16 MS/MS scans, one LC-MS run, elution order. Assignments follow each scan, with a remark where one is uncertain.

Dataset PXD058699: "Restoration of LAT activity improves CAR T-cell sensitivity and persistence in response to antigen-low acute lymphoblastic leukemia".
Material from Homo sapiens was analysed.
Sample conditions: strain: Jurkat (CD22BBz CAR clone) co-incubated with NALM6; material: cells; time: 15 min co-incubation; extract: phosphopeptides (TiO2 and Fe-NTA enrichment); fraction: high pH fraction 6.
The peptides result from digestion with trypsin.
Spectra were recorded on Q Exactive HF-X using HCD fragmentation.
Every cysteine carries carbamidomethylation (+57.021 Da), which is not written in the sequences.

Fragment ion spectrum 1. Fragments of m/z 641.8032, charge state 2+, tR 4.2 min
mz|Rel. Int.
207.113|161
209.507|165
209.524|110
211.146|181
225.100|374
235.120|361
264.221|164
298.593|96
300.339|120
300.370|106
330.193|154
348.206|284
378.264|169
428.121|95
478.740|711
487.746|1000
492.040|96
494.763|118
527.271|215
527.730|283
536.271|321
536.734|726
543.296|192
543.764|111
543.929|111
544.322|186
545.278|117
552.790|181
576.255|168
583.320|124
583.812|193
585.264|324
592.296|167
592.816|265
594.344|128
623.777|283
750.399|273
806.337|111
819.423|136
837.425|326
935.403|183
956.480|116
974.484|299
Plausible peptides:
1. LPHSSS(+79.97)SENIK(+4.03) | 0.55
2. LPHSS(+79.97)SSENIK(+4.03) | 0.25
3. LPHS(+79.97)SSSENIK(+4.03) | 0.10
4. LPHSSSS(+79.97)ENIK(+4.03) | 0.05
Annotated peaks (top candidate): b2 211.146; internal HS 225.100; internal PH 235.120; y2 264.221; b3-H2O 330.193; b3 348.206; y3 378.264; y9-H3PO4++ 487.746; y9-H2O++ 527.730; y10-H3PO4++ 536.271; y9++ 536.734; y10-H2O++ 576.255; y10++ 585.264; precursor-H3PO4++ 592.816; y5 594.344; y7-H3PO4 750.399; y8-H3PO4 837.425; y8 935.403; y9-H3PO4 974.484

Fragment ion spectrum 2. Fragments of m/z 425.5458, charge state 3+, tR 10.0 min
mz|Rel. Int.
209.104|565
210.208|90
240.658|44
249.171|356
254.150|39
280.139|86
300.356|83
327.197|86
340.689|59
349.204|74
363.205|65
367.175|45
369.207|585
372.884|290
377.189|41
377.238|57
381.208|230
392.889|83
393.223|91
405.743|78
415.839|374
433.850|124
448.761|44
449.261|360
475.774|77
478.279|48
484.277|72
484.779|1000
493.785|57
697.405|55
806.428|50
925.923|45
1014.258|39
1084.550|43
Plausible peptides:
1. AHASLMS(+79.97)PGR(+6.02)R(+6.02) | 0.99
Theoretical neutral mass: 1273.6153 Da | Bond coverage: 4 of 10
Annotated peaks: b2 209.104; y4-NH3++ 240.658; y4++ 249.171; b3 280.139; y6-H3PO4++ 349.204; b4 367.175; precursor-H3PO4+++ 392.889; precursor-H3PO4+++ M+1 393.223; y7-H3PO4++ 405.743; y8-H3PO4++ 449.261; y9-H3PO4++ 484.779; y6-H3PO4 697.405

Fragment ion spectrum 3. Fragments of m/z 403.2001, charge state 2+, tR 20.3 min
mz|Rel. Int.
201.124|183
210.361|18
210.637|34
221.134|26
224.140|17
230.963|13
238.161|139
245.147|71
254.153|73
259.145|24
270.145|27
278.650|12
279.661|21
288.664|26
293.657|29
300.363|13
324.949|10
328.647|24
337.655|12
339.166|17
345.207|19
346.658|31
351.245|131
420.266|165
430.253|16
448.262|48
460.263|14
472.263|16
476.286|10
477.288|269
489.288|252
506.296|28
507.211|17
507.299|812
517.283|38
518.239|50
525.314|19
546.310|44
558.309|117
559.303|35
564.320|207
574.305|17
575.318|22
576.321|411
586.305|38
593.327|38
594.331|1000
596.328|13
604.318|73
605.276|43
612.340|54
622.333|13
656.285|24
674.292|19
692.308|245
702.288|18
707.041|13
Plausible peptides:
1. LSSS(+79.97)LGR(+6.02) | 0.50
2. ISSS(+79.97)LGR(+6.02) | 0.50
Annotated peaks (top candidate): b2 201.124; y4-H3PO4++ 210.637; y2-NH3 221.134; y2 238.161; y5-H3PO4++ 254.153; b3-H2O 270.145; y6-H2O++ 337.655; y6++ 346.658; y3 351.245; y4-H3PO4 420.266; y5-H3PO4 507.299; y4 518.239; y6-H3PO4 594.331; y5 605.276; y6-H2O 674.292; y6 692.308

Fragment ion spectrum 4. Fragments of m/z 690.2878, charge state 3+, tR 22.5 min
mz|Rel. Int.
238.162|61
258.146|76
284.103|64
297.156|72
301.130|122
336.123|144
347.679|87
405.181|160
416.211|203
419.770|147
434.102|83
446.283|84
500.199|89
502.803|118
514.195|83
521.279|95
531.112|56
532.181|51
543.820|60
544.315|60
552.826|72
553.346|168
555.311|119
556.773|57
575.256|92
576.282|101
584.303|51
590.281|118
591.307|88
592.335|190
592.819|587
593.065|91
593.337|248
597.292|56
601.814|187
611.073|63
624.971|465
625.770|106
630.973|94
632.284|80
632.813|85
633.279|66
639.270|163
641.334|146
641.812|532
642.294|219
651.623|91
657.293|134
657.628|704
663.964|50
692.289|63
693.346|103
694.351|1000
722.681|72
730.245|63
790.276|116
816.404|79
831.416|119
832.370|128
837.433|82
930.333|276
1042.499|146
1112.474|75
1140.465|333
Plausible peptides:
1. S(+79.97)R(+6.02)SDEEAS(+79.97)PLHPACSQK(+4.03) | 0.55
2. SR(+6.02)S(+79.97)DEEAS(+79.97)PLHPACSQK(+4.03) | 0.35
Annotated peaks (top candidate): y6++ 347.679; y7++ 416.211; b9-H3PO4++ 514.195; y9++ 521.279; b4 532.181; y11-H3PO4++ 591.307; y5 597.292; b11-H3PO4++ 639.270; precursor-H3PO4+++ 657.628; b6-H3PO4 692.289; y6 694.351; b6 790.276; y7 831.416; b8-H3PO4 930.333; b10-H3PO4 1140.465

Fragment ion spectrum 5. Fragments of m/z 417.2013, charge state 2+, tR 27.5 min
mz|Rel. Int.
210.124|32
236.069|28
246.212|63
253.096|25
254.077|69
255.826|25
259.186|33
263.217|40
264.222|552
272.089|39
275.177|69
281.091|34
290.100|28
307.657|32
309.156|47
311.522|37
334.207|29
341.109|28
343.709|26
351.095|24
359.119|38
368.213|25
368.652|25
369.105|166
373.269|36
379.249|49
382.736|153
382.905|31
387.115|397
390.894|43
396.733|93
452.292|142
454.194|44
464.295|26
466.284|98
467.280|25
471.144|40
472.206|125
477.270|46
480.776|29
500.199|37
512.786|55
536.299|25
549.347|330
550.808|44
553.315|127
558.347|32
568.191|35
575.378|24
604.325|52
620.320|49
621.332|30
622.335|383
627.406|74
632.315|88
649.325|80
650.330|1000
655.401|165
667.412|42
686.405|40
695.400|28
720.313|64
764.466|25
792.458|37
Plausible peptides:
1. LS(+79.97)SSDLK(+4.03) | 0.99
Theoretical neutral mass: 832.3881 Da | Bond coverage: 5 of 6
Annotated peaks: y2-H2O 246.212; a2 253.096; y2 264.222; internal SSD-H2O 272.089; b2 281.091; internal SSD 290.100; precursor-H3PO4++ 368.213; y3 379.249; y4 466.284; b5-H3PO4 472.206; y5 553.315; y6-H3PO4 622.335; y6 720.313

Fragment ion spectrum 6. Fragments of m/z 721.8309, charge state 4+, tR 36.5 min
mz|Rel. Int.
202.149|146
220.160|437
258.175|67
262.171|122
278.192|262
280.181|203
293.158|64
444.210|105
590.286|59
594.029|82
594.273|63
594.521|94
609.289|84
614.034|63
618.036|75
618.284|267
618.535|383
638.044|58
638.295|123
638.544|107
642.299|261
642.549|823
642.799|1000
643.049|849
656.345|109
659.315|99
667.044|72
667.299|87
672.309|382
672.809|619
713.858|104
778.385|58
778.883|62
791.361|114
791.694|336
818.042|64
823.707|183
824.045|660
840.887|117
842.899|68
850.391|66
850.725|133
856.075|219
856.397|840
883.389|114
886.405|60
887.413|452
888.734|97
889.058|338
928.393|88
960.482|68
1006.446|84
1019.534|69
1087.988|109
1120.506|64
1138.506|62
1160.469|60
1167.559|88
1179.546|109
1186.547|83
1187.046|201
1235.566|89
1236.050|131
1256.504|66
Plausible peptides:
1. SK(+4.03)PPPTYES(+79.97)EEEDK(+4.03)CK(+4.03)PMSYEEK(+4.03) | 0.70
2. SK(+4.03)PPPT(+79.97)YESEEEDK(+4.03)CK(+4.03)PMSYEEK(+4.03) | 0.15
3. SK(+4.03)PPPTY(+79.97)ESEEEDK(+4.03)CK(+4.03)PMSYEEK(+4.03) | 0.10
Annotated peaks (top candidate): b2-H2O 202.149; b2 220.160; y2-H2O 262.171; y2 280.181; y7++ 444.210; y9++ 590.286; y5-NH3 642.299; y10++ 656.345; y5 659.315; y21++++ 667.044; y21++++ M+1 667.299; y11++ 713.858; y12++ 778.385; y12++ M+1 778.883; y13++ 842.899; y7 887.413; y21+++ 889.058; y16-H3PO4++ 1006.446; y8 1019.534; y17-H3PO4++ 1087.988; y18-H3PO4++ 1138.506; y19-H3PO4++ 1187.046; y20-H3PO4++ 1235.566

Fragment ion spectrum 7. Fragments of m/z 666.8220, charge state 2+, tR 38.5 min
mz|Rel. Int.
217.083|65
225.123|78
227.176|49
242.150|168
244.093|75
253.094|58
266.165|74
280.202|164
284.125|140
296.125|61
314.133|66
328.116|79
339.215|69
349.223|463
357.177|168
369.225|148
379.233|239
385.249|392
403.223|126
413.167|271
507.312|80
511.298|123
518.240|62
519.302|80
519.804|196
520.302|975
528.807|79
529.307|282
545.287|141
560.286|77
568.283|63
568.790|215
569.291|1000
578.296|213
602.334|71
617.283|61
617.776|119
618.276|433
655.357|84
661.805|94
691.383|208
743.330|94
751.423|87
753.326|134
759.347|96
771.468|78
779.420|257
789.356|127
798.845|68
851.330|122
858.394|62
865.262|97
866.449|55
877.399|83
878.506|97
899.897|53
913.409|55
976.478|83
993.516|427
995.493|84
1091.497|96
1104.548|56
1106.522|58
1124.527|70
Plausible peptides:
1. LQDVSGQLSS(+79.97)SK(+4.03) | 0.30
2. LQDVSGQLS(+79.97)SSK(+4.03) | 0.25
3. LQDVSGQLSSS(+79.97)K(+4.03) | 0.20
4. something unlisted | 0.25
Annotated peaks (top candidate): b2-NH3 225.123; b2 242.150; b3 357.177; y5-H3PO4 507.312; y8-H3PO4 779.420; y8 877.399; y9 976.478; y10-H3PO4 993.516; y10 1091.497

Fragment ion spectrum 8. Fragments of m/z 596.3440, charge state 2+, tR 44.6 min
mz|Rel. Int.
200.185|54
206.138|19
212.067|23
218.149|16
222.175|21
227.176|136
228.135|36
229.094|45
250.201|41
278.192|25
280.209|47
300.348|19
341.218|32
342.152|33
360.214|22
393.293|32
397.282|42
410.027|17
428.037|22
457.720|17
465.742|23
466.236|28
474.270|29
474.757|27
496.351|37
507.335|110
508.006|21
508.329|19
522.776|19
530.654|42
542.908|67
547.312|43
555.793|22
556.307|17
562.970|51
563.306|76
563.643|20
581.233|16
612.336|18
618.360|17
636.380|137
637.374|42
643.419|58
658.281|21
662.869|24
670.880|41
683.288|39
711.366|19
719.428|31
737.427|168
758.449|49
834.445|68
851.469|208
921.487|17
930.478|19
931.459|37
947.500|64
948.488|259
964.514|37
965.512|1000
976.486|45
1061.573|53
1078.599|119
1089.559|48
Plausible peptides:
1. IINNTENLVR(+6.02) | 0.99
Theoretical neutral mass: 1190.6715 Da | Bond coverage: 8 of 9
Annotated peaks: b2 227.176; internal IN 228.135; internal NN 229.094; y2 280.209; b3 341.218; y6-H2O++ 360.214; y3 393.293; y4 507.335; b5 556.307; y5 636.380; y6 737.427; y7-NH3 834.445; y7 851.469; y8-H2O 947.500; y8-NH3 948.488; y8 965.512; y9-NH3 1061.573; y9 1078.599

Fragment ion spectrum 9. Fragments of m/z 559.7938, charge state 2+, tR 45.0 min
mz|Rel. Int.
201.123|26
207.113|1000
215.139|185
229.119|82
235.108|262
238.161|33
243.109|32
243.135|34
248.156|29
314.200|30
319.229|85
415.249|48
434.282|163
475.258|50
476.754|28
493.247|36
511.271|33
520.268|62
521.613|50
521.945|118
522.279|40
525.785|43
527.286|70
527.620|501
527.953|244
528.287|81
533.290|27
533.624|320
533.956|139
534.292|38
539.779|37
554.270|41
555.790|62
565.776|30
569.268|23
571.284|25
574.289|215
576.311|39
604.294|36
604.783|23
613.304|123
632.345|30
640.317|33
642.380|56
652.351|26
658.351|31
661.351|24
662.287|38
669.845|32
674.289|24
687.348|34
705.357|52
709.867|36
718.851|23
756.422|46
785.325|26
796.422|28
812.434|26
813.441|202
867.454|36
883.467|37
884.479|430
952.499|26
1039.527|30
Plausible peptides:
1. SFAGNLNTYK(+4.03) | 0.99
Theoretical neutral mass: 1117.5706 Da | Bond coverage: 6 of 9
Annotated peaks: a2 207.113; b2 235.108; internal AGN 243.109; y2 314.200; y3 415.249; y5 642.380; y6 756.422; y7-NH3 796.422; y7 813.441; y8-NH3 867.454; y8 884.479

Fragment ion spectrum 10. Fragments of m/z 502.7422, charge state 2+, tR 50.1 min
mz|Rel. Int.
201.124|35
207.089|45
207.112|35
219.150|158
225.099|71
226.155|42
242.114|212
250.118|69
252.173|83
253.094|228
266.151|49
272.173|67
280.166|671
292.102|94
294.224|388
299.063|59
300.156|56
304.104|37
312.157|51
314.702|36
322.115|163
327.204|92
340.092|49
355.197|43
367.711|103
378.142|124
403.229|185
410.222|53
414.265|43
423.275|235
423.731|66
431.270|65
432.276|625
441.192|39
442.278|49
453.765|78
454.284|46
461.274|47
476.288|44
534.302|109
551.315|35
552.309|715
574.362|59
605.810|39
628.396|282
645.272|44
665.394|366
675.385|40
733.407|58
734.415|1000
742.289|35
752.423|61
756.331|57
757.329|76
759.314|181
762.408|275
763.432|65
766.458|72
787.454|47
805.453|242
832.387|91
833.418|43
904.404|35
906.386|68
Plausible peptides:
1. TAS(+79.97)LEELR(+6.02) | 0.99
Theoretical neutral mass: 1003.4683 Da | Bond coverage: 4 of 7
Annotated peaks: b3-H3PO4 242.114; y2 294.224; b3 340.092; b4-H3PO4 355.197; y6-H3PO4++ 367.711; y7-H3PO4++ 403.229; y4-H2O 534.302; y4 552.309; y5 665.394; y6-H3PO4 734.415; y7-H3PO4 805.453; y6 832.387

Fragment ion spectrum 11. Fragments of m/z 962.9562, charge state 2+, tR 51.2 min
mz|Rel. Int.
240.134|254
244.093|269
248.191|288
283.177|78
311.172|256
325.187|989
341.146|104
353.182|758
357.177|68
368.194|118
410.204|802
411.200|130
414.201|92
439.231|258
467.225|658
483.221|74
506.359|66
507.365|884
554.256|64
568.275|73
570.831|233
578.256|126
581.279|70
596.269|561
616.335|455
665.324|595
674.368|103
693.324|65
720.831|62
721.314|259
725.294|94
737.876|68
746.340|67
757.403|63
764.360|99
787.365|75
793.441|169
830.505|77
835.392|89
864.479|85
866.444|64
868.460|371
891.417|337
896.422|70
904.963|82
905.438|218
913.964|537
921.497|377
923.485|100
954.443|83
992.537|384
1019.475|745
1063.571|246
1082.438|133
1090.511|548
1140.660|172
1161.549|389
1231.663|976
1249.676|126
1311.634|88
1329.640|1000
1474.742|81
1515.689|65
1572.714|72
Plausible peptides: no confident match

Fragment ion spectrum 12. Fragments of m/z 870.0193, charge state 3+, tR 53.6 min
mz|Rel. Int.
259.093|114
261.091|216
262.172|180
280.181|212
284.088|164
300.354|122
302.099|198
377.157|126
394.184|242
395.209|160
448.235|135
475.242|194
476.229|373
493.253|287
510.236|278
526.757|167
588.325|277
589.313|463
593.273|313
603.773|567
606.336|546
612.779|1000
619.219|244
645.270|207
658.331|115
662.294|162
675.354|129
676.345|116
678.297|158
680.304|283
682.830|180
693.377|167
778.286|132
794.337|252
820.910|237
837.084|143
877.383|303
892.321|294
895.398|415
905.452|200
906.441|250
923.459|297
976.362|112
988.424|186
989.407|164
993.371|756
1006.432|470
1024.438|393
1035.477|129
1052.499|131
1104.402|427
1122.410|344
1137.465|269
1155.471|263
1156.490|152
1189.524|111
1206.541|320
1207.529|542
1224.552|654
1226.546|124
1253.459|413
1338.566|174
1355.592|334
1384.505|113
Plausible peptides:
1. QQHVISTEEGDMMETNST(+79.97)DDEK(+4.03) | 0.65
2. QQHVISTEEGDMMETNS(+79.97)TDDEK(+4.03) | 0.35
Annotated peaks (top candidate): internal EE 259.093; internal ME 261.091; y2-H2O 262.172; y2 280.181; internal EGD-H2O 284.088; internal EGD 302.099; b3-NH3 377.157; b3 394.184; y3 395.209; b4-H2O 475.242; b4-NH3 476.229; b4 493.253; y4 510.236; b9++ 526.757; b5-H2O 588.325; b5-NH3 589.313; y5-H3PO4 593.273; b11-H2O++ 603.773; b5 606.336; b11++ 612.779; b6-H2O 675.354; b6-NH3 676.345; b12++ 678.297; y6-H3PO4 680.304; y6 778.286; y7 892.321; y8-H3PO4 895.398; b8-H2O 905.452; b8-NH3 906.441; b8 923.459; y8 993.371; y9-H3PO4 1024.438; b9-NH3 1035.477; b9 1052.499; y9-H2O 1104.402; y9 1122.410; y10-H3PO4 1155.471; b11-H2O 1206.541; b11-NH3 1207.529; b11 1224.552; y10 1253.459; b12-NH3 1338.566; b12 1355.592; y11 1384.505

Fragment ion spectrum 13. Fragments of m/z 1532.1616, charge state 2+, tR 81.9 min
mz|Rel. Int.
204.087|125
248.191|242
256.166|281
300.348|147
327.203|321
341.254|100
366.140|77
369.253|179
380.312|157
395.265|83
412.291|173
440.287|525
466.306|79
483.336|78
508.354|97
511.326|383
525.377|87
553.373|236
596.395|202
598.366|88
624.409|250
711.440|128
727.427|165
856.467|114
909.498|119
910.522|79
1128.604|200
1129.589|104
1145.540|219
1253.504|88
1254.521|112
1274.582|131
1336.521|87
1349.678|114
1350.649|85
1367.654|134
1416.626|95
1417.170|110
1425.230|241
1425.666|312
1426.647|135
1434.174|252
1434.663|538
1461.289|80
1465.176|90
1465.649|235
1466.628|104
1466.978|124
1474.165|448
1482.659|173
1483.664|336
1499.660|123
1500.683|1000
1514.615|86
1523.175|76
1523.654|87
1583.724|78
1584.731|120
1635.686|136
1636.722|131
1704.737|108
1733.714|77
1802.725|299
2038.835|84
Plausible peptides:
1. LAALALASSENSS(+79.97)ST(+79.97)PEECEEMSEK(+4.03)PK(+4.03) | 0.25
2. LAALALASSENS(+79.97)SST(+79.97)PEECEEMSEK(+4.03)PK(+4.03) | 0.25
3. LAALALASSENSSS(+79.97)T(+79.97)PEECEEMSEK(+4.03)PK(+4.03) | 0.25
4. LAALALASS(+79.97)ENSSST(+79.97)PEECEEMSEK(+4.03)PK(+4.03) | 0.10
Annotated peaks (top candidate): y2 248.191; b3 256.166; internal AALA 327.203; a4 341.254; b4 369.253; y3 380.312; a5 412.291; b5 440.287; a6 525.377; b6 553.373; y5 596.395; b7 624.409; b8 711.440; y6 727.427; y7 856.467; b10-H2O 909.498; b12 1128.604; y9 1145.540; y10 1274.582; y26-H3PO4++ 1426.647; b15-H3PO4 1465.649; y26-H2O++ 1466.628; y12-H2O 1482.659; y12-NH3 1483.664; y12 1500.683; precursor-NH3++ 1523.654; y13-H3PO4 1583.724; y13-H3PO4 M+1 1584.731; y17-H3PO4 2038.835

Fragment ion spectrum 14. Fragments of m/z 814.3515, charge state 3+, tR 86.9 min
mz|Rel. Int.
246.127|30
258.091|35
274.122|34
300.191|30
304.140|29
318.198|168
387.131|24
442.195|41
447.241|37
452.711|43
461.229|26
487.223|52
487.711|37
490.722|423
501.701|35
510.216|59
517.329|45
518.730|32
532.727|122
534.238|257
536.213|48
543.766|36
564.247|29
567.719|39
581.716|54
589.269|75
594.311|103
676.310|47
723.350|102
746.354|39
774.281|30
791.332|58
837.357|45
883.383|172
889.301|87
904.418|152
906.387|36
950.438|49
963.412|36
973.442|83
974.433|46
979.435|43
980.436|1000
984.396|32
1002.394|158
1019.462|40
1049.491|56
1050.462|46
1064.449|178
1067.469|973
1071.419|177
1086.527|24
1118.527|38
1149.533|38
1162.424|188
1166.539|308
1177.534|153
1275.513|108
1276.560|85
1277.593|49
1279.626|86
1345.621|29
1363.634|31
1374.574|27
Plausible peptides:
1. SAS(+79.97)PHDVDLCLVSPCEFEHR(+6.02) | 0.90
2. S(+79.97)ASPHDVDLCLVSPCEFEHR(+6.02) | 0.05
Theoretical neutral mass: 2440.0284 Da | Bond coverage: 11 of 19
Annotated peaks (top candidate): internal LC-CO 246.127; internal PC 258.091; internal LC 274.122; internal LVS 300.191; y2 318.198; internal PCE 387.131; y6++ 442.195; y3 447.241; b9-H3PO4++ 452.711; y7++ 490.722; b9++ 501.701; b10-H3PO4++ 532.727; y8++ 534.238; b10++ 581.716; b11-H3PO4++ 589.269; y4 594.311; b7-H3PO4 676.310; y5 723.350; b7 774.281; b8-H3PO4 791.332; y6 883.383; b9-H3PO4 904.418; y7-NH3 963.412; y7 980.436; b9 1002.394; y17-H2O++ 1049.491; b10-H3PO4 1064.449; y8 1067.469; b10 1162.424; y9 1166.539; b11-H3PO4 1177.534; b11 1275.513; y10 1279.626; b13-H3PO4 1363.634; b12 1374.574

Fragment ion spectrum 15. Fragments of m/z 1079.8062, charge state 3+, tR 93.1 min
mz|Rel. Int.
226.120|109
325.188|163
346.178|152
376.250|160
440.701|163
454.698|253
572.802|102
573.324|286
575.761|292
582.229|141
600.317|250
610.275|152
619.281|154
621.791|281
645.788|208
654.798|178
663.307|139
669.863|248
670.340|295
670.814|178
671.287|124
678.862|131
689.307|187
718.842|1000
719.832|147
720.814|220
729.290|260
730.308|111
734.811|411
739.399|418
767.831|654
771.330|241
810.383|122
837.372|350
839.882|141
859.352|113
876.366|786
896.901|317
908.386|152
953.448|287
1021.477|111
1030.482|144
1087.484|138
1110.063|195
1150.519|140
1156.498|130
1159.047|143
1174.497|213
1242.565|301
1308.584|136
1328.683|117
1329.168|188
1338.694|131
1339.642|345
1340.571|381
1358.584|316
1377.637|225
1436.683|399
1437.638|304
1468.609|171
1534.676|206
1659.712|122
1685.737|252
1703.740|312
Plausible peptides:
1. SDHGNAFFPNSPSPFTPPPPQT(+79.97)PS(+79.97)PHGTR(+6.02) | 0.90
Theoretical neutral mass: 3236.3850 Da | Bond coverage: 9 of 28
Annotated peaks: internal PQ 226.120; internal PFT 346.178; y5 573.324; b6 582.229; y11-H3PO4++ 621.791; b13-NH3++ 671.287; y13-H3PO4++ 718.842; b7 729.290; y7-H3PO4 739.399; y13++ 767.831; y7 837.372; b8-NH3 859.352; b8 876.366; b11-H2O 1156.498; b11 1174.497; y11-H3PO4 1242.565; y12-H3PO4 1339.642; y11 1340.571; b13 1358.584; y13-H3PO4 1436.683; b14-H2O 1437.638; y13 1534.676; b16-H2O 1685.737; b16 1703.740

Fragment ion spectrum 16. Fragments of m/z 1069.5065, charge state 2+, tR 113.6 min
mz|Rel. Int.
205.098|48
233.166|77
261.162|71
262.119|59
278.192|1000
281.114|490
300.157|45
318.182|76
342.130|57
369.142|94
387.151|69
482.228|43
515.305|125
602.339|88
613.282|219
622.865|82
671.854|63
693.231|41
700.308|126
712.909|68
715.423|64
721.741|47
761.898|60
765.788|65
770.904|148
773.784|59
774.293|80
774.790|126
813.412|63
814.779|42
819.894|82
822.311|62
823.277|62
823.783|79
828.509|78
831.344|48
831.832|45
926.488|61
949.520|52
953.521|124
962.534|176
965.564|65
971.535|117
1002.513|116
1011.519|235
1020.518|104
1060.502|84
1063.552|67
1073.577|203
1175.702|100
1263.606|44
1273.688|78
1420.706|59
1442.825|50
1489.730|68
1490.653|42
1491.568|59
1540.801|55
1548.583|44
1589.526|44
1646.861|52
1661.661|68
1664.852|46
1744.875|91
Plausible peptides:
1. EAGELPTS(+79.97)PLHLLSPGT(+79.97)PR(+6.02) | 0.95
Theoretical neutral mass: 2136.9953 Da | Bond coverage: 9 of 18
Annotated peaks: y2-NH3 261.162; y2 278.192; internal GEL 300.157; b4-H2O 369.142; b4 387.151; b5-H2O 482.228; y5-H3PO4 515.305; y6-H3PO4 602.339; y5 613.282; y12-H3PO4++ 671.854; y6 700.308; y7-H3PO4 715.423; y14-H3PO4++ 770.904; y7 813.412; y14++ 819.894; y8-H3PO4 828.509; y8 926.488; y9-H3PO4 965.564; precursor-H3PO4++ 1020.518; precursor-H2O++ 1060.502; y9 1063.552; y11-H3PO4 1175.702; y11 1273.688; b13-H2O 1420.706; y14-H3PO4 1540.801